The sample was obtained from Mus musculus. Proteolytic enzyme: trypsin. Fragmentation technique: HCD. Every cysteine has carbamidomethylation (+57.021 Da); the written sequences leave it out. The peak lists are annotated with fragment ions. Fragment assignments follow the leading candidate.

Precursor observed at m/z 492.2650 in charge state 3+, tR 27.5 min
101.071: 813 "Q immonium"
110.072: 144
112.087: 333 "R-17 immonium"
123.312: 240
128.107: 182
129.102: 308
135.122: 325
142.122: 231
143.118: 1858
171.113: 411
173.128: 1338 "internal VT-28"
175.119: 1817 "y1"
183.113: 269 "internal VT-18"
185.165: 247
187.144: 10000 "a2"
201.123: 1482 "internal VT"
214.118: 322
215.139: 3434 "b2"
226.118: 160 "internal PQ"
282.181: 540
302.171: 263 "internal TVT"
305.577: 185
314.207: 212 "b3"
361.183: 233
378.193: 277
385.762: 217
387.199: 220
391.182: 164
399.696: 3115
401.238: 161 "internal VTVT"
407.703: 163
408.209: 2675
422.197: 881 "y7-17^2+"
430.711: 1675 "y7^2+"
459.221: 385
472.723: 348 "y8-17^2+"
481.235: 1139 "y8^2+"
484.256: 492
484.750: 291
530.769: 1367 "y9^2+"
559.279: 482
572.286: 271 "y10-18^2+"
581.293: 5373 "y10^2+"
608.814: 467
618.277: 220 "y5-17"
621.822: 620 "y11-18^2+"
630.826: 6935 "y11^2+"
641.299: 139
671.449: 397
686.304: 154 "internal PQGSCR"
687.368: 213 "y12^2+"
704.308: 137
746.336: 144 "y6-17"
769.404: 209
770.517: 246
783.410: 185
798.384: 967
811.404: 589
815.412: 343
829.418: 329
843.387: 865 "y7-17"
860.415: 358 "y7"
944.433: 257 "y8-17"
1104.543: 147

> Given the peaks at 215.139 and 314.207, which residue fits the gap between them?
The separation is 99.068, consistent with valine (V) at residue mass 99.068.

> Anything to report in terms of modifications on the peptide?
Nope.

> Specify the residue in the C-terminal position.
The residue is arginine (R).

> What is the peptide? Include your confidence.
TLVTVTPQGSCRR (confidence 99%)

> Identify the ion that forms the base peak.
The annotation at m/z 187.144 is a2, which stands for the first 2 residues (TL), charge 1+, minus CO.

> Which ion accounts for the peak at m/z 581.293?
Ion y10^2+ is the peak at m/z 581.293: the last 10 residues (TVTPQGSCRR), charge 2+.

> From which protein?
Cartilage intermediate layer protein 2 (Cilp2, D3Z7H8), residues 1014 to 1026.

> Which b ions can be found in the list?
b2 and b3.